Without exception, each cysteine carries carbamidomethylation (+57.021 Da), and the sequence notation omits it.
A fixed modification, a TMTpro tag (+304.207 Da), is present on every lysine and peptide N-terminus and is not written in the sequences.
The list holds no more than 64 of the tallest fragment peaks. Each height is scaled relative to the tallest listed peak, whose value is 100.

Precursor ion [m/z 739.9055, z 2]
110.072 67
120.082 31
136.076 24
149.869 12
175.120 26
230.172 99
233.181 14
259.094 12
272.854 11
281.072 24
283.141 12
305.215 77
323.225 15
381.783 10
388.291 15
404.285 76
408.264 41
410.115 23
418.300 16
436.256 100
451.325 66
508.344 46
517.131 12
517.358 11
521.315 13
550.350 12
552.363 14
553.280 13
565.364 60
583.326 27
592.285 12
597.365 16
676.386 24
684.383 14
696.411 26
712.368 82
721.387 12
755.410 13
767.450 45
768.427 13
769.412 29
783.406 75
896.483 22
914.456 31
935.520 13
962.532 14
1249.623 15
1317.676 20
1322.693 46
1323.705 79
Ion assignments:
451.325	y1
508.344	y2
565.364	y3
696.411	y4
767.450	y5
896.483	y6
436.256	b1
583.326	b2
712.368	b3
783.406	b4
914.456	b5
408.264	a1
684.383	a3
755.410	a4
120.082	imm. F
305.215	intact tag
Proposed peptide: MFEAMGGK (confidence 99%)
Modified residues: only the fixed ones; Bonds covered: 7 of 7; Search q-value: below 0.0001; Observed mass: 1477.796 Da; Order not shown by the fragments: none

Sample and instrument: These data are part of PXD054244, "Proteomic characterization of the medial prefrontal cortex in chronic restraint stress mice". Species sampled: Mus musculus. Protease for the digest: trypsin. Tandem mass spectra were obtained on Orbitrap Fusion Lumos.